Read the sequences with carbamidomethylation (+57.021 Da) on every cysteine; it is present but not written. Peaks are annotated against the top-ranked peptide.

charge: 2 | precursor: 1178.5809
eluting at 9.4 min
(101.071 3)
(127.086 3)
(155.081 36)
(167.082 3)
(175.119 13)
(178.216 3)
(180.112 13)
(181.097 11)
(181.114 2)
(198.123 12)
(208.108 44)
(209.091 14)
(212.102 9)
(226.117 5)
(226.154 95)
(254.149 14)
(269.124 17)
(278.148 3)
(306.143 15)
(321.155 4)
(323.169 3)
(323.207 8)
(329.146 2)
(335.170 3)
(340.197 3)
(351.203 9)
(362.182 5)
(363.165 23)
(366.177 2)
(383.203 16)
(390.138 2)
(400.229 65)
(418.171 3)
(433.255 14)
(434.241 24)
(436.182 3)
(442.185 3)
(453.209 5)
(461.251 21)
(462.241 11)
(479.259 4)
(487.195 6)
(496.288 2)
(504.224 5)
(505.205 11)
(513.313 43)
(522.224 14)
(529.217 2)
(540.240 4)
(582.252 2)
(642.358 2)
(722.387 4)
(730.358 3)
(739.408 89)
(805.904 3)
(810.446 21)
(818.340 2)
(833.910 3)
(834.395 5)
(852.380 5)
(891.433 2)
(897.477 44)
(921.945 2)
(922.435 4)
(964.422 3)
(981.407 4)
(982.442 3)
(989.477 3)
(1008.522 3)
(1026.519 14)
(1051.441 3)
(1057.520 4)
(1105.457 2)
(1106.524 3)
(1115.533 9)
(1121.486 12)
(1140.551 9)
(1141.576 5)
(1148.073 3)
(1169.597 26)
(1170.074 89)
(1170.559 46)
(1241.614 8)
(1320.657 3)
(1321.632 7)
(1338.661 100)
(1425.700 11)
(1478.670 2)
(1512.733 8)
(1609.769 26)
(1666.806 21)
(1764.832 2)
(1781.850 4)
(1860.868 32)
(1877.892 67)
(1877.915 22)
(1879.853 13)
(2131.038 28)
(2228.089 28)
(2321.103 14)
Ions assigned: 175.12 y1, 400.23 y3, 513.31 y4, 642.36 y5, 739.41 y6, 810.45 y7, 897.48 y8, 1026.52 y9, 1140.55 y10, 1241.61 y11, 1338.66 y12, 1425.70 y13, 1512.73 y14, 1609.77 y15, 1666.81 y16, 833.91 y16^2, 1877.89 y18, 2131.04 y21, 2228.09 y22, 226.12 b2, 323.17 b3, 479.26 b5, 383.20 y3-NH3, 496.29 y4-NH3, 722.39 y6-NH3, 1320.66 y12-H2O, 1321.63 y12-NH3, 1860.87 y18-NH3, 1057.52 y21-NH3^2, 208.11 b2-H2O, 209.09 b2-NH3, 306.14 b3-NH3, 362.18 b4-H2O, 363.17 b4-NH3, 461.25 b5-H2O, 730.36 b8-NH3, 101.07 a1, 198.12 a2, 1170.07 precursor-NH3^2, 127.09 internal PG-CO, 155.08 internal PG, 212.10 internal PN, 254.15 internal PGV, 269.12 internal PNG, 329.15 internal GPSS, 351.20 internal PPGV, 366.18 internal PNGP, 453.21 internal PNGPS, 540.24 internal PNGPSS
Interpretation: QPPGVPNGPSSPTNESAPELPQR (0.99)
Elemental formula: C100H158N30O36; Share of listed intensity explained: 69%; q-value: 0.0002; Order not fixed by the main ion series: G4-V5, P6-N7, P21-Q22

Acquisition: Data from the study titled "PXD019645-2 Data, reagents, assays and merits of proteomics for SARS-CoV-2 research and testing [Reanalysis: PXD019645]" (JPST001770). Proteins were cut into peptides with trypsin. Measured on Orbitrap Fusion Lumos.